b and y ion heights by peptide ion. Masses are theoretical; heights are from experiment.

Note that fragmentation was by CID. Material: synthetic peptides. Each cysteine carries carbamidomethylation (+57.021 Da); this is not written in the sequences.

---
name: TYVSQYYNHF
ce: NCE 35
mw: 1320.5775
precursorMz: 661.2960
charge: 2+
masses: [958.405, 578.757, 1057.474, 265.118, 743.315, 580.251, 579.277, 529.241, 364.187, 742.341, 451.219, 871.373, 610.772, 417.188, 303.145, 905.404, 436.190, 1156.506, 1019.447, 372.161, 1220.537]
heights: [100, 100, 81, 45, 45, 42, 38, 27, 21, 17, 16, 16, 14, 14, 8, 6, 5, 3, 3, 2, 1]
assignment: ["y7", "b9++", "y8", "b2", "y5", "y4", "b5", "y8++", "b3", "b6", "b4", "y6", "y9++", "y3", "y2", "b7", "y6++", "b9", "b8", "y5++", "y9"]

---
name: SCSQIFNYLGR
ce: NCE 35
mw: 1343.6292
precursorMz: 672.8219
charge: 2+
masses: [769.399, 1097.574, 576.245, 882.483, 622.331, 1113.503, 508.288, 232.140, 345.224, 248.070, 1010.542, 1000.419, 723.313, 463.161, 837.356, 335.102, 629.306, 1170.525, 549.291, 441.745]
heights: [100, 50, 37, 34, 32, 22, 20, 18, 16, 14, 14, 10, 10, 9, 8, 8, 4, 4, 4, 1]
assignment: ["y6", "y9", "b5", "y7", "y5", "b9", "y4", "y2", "y3", "b2", "y8", "b8", "b6", "b4", "b7", "b3", "y10++", "b10", "y9++", "y7++"]

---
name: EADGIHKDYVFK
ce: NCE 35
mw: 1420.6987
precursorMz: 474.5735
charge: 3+
masses: [468.751, 553.803, 400.221, 611.317, 638.304, 556.313, 671.340, 646.835, 393.250, 525.293, 147.113, 201.087, 336.174, 376.190, 433.704, 316.114, 294.181, 623.278, 278.660, 799.435, 751.373, 197.128, 486.219]
heights: [100, 2, 1, 1, 1, 1, 1, 1, 1, 1, 1, 1, 1, 1, 1, 1, 1, 1, 1, 1, 1, 1, 1]
assignment: ["y7++", "y9++", "y6++", "y10++", "b11++", "y4", "y5", "y11++", "y3", "y8++", "y1", "b2", "y5++", "b7++", "b8++", "b3", "y2", "b6", "y4++", "y6", "b7", "y3++", "b5"]

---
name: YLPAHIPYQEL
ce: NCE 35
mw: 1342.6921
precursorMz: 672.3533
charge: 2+
masses: [534.280, 606.806, 1067.552, 649.319, 695.388, 1083.562, 277.155, 955.504, 542.285, 582.303, 389.203, 261.145, 762.403, 899.462, 792.440, 552.266, 590.822, 970.499, 1212.605, 485.753, 445.245, 374.207, 478.255, 1180.636, 450.235, 291.655]
heights: [100, 56, 43, 36, 30, 19, 11, 7, 6, 5, 4, 4, 4, 3, 3, 2, 2, 1, 1, 1, 1, 1, 1, 1, 1, 1]
assignment: ["y9++", "b10++", "y9", "y5", "b6", "b9", "b2", "b8", "b9++", "b5", "y3", "y2", "y6", "y7", "b7", "y4", "y10++", "y8", "b10", "y8++", "b4", "b3", "b8++", "y10", "y7++", "b5++"]

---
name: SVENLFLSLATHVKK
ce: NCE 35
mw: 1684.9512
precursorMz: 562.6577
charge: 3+
masses: [750.433, 685.911, 543.277, 572.348, 187.108, 498.814, 706.383, 628.890, 799.967, 770.430, 442.272, 430.193, 683.420, 511.335, 316.150, 883.536, 342.214, 690.346, 612.383, 374.276, 275.208, 996.620, 1143.688, 796.504, 256.171, 890.462, 1256.772, 1312.690, 1411.758, 1074.583, 1003.546]
heights: [100, 17, 13, 8, 6, 4, 3, 3, 3, 3, 2, 2, 1, 1, 1, 1, 1, 1, 1, 1, 1, 1, 1, 1, 1, 1, 1, 1, 1, 1, 1]
assignment: ["y13++", "y12++", "b5", "y10++", "b2", "y9++", "b13++", "y11++", "y14++", "b14++", "y8++", "b4", "y6", "y4", "b3", "y8", "y6++", "b6", "y5", "y3", "y2", "y9", "y10", "y7", "y4++", "b8", "y11", "b12", "b13", "b10", "b9"]

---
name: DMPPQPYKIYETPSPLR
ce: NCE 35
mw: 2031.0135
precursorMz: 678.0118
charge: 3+
masses: [732.347, 732.398, 569.239, 569.341, 893.480, 670.388, 844.954, 617.302, 799.431, 472.288, 666.292, 285.174, 1070.534, 335.698, 962.494, 247.075, 344.127, 385.256, 872.916, 479.229, 796.428, 400.219, 824.390, 829.355, 481.751, 1233.597, 441.180, 602.340, 929.458, 535.771, 780.874, 538.293, 957.450, 1463.688, 1463.789, 683.872, 1362.640, 288.203, 1075.578, 1366.737]
heights: [100, 100, 99, 99, 73, 48, 38, 33, 21, 13, 13, 10, 8, 8, 6, 6, 5, 5, 4, 4, 4, 4, 4, 4, 4, 3, 3, 3, 3, 3, 2, 2, 2, 2, 2, 1, 1, 1, 1, 1]
assignment: ["b12++", "y12++", "b5", "y5", "y15++", "y6", "y14++", "b10++", "y7", "y4", "b6", "y5++", "b9", "y6++", "y8", "b2", "b3", "y3", "b15++", "b8++", "y13++", "y7++", "b14++", "b7", "y8++", "b10", "b4", "y10++", "b16++", "b9++", "b13++", "y9++", "b8", "b12", "y12", "y11++", "b11", "y2", "y9", "y11"]

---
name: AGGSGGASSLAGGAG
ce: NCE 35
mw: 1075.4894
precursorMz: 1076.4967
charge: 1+
masses: [1001.465, 816.385, 948.438, 930.428, 873.406, 804.385, 745.348, 619.305, 747.363, 690.342, 632.263, 891.417, 445.241, 545.231, 532.273, 458.199, 387.162, 1005.460]
heights: [100, 54, 41, 40, 35, 32, 28, 28, 20, 20, 11, 8, 7, 6, 5, 3, 2, 1]
assignment: ["b14", "b11", "y13", "b13", "b12", "y11", "b10", "y8", "y10", "y9", "b9", "y12", "y6", "b8", "y7", "b7", "b6", "y14"]

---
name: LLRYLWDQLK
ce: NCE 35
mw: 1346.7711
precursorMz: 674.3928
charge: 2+
masses: [960.530, 1088.589, 1201.673, 845.503, 659.424, 388.255, 561.309, 965.509, 689.362, 503.282, 480.769, 260.197, 544.798, 383.277, 601.340, 802.446, 617.851, 546.340, 1121.610, 483.258, 423.255, 227.175, 330.216, 1234.694, 345.184]
heights: [100, 43, 39, 26, 23, 20, 16, 13, 12, 11, 8, 7, 7, 7, 7, 6, 5, 5, 4, 2, 2, 2, 1, 1, 1]
assignment: ["b7", "b8", "b9", "b6", "b5", "y3", "y8++", "y7", "y5", "y4", "b7++", "y2", "b8++", "b3", "b9++", "y6", "y9++", "b4", "y8", "y7++", "b6++", "b2", "b5++", "y9", "y5++"]

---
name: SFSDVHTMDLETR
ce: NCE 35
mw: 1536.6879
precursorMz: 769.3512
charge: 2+
masses: [1002.467, 865.408, 518.293, 652.301, 1020.409, 673.294, 1262.536, 276.167, 633.320, 551.271, 1101.536, 501.737, 437.167, 608.785, 764.361, 536.235, 905.382, 1303.595, 725.835, 1133.493, 405.209, 235.108, 1363.583, 1216.563, 774.342, 322.140, 631.772, 453.195, 567.250, 337.151, 433.208, 1450.663]
heights: [100, 71, 61, 39, 34, 27, 22, 21, 17, 16, 16, 15, 12, 10, 9, 8, 7, 7, 7, 5, 4, 3, 3, 3, 2, 2, 1, 1, 1, 1, 1, 1]
assignment: ["y8", "y7", "y4", "y11++", "b9", "b6", "b11", "y2", "y5", "y9++", "y9", "y8++", "b4", "y10++", "y6", "b5", "b8", "y11", "y12++", "b10", "y3", "b2", "b12", "y10", "b7", "b3", "b11++", "b8++", "b10++", "b6++", "y7++", "y12"]

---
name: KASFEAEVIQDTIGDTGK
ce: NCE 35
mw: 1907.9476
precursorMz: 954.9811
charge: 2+
masses: [1047.532, 862.430, 1146.600, 691.362, 934.448, 1346.680, 975.515, 806.389, 1218.600, 763.362, 1604.780, 1275.643, 477.230, 1432.732, 890.934, 1103.573, 305.182, 634.320, 881.928, 590.314, 1475.722, 563.282, 1319.648, 855.415, 1622.791, 1709.823, 745.380, 1780.860, 1489.753, 802.894, 660.328, 673.844, 488.261, 420.209, 1705.828, 811.899, 434.240, 738.365, 467.727, 573.804, 552.290, 638.325, 1762.849, 853.418, 524.269, 287.171]
heights: [100, 81, 65, 64, 59, 53, 51, 49, 47, 44, 41, 36, 36, 32, 32, 24, 22, 21, 21, 20, 18, 16, 14, 14, 12, 10, 10, 10, 8, 8, 8, 8, 7, 7, 6, 6, 5, 5, 5, 4, 4, 3, 3, 3, 3, 1]
assignment: ["y10", "b8", "y11", "y7", "y9", "y13", "b9", "y8", "b11", "b7", "b15", "y12", "y5", "b13", "y17++", "b10", "y3", "b6", "b17++", "y6", "y14", "b5", "b12", "y16++", "y15", "y16", "b14++", "y17", "b14", "b15++", "b12++", "y13++", "b9++", "y4", "b16", "y15++", "b4", "y14++", "y9++", "y11++", "b10++", "y12++", "b17", "b16++", "y10++", "b3"]

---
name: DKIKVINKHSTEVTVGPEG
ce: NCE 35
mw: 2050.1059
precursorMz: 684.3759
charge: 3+
masses: [846.986, 875.497, 658.341, 797.452, 582.348, 746.928, 632.872, 359.156, 458.225, 559.272, 620.812, 677.833, 847.957, 939.599, 904.499, 302.135, 584.377, 1163.690, 924.023, 888.431, 697.394, 697.461, 787.383, 811.504, 968.547, 357.213, 485.308, 470.303, 988.544, 975.463, 243.158, 1112.522, 244.129, 205.082, 406.255, 1240.617, 349.234, 1076.657, 734.376]
heights: [100, 83, 26, 25, 21, 19, 17, 16, 14, 14, 14, 12, 12, 10, 9, 9, 9, 8, 8, 7, 6, 6, 5, 5, 4, 4, 4, 3, 3, 2, 2, 2, 1, 1, 1, 1, 1, 1, 1]
assignment: ["b15++", "b16++", "y7", "b14++", "b10++", "b13++", "b11++", "y4", "y5", "y6", "y12++", "y13++", "y16++", "b8", "y17++", "y3", "b5", "b10", "b17++", "y9", "b12++", "b6", "y8", "b7", "y18++", "b3", "b4", "b8++", "b18++", "y10", "b4++", "y11", "b2", "y2", "b7++", "y12", "b6++", "b9", "y14++"]